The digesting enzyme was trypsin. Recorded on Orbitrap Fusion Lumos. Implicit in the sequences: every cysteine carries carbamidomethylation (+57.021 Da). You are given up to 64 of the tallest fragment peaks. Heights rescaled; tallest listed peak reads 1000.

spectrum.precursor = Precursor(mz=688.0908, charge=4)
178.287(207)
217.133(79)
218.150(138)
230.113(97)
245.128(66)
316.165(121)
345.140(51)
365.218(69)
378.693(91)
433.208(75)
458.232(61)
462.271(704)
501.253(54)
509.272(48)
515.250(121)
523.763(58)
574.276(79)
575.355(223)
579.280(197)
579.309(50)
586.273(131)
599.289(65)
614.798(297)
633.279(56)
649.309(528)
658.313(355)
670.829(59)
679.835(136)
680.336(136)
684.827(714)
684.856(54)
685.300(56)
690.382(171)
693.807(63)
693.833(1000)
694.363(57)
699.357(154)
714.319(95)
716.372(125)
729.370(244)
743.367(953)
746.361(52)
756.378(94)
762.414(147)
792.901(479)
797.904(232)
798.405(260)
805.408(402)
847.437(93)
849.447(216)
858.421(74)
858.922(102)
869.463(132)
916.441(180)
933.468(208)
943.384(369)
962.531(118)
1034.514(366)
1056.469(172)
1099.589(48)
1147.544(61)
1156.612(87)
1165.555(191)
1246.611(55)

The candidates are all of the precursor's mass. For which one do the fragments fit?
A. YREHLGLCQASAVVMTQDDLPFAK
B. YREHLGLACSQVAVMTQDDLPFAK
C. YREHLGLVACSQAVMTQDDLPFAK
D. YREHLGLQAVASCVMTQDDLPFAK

(A)
A count of matched b and y ions gives 22 for A, 18 for B, 17 for C and 17 for D.

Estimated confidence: high, 99%
Fragment ions:
| m/z | ion |
|---|---|
| 217.133 | int PF-CO |
| 218.150 | y2 |
| 230.113 | int TQ |
| 245.128 | int PF |
| 316.165 | int PFA |
| 345.140 | int TQD |
| 365.218 | y3 |
| 378.693 | b6²⁺ |
| 458.232 | y8-H2O²⁺ |
| 462.271 | y4 |
| 515.250 | b8²⁺ |
| 574.276 | y10-H2O²⁺ |
| 575.355 | y5 |
| 579.280 | b9²⁺ |
| 586.273 | b4 |
| 614.798 | b10²⁺ |
| 649.309 | b11-H2O²⁺ |
| 658.313 | b11²⁺ |
| 684.827 | b12-H2O²⁺ |
| 690.382 | y6 |
| 693.833 | b12²⁺ |
| 699.357 | b5 |
| 743.367 | b13²⁺ |
| 756.378 | b6 |
| 792.901 | b14²⁺ |
| 805.408 | y7 |
| 858.421 | b15²⁺ |
| 858.922 | b15²⁺ M+1 |
| 869.463 | b7 |
| 916.441 | y8-NH3 |
| 933.468 | y8 |
| 1034.514 | y9 |
| 1147.544 | y10-H2O |
| 1165.555 | y10 |
| 1246.611 | y11-H2O |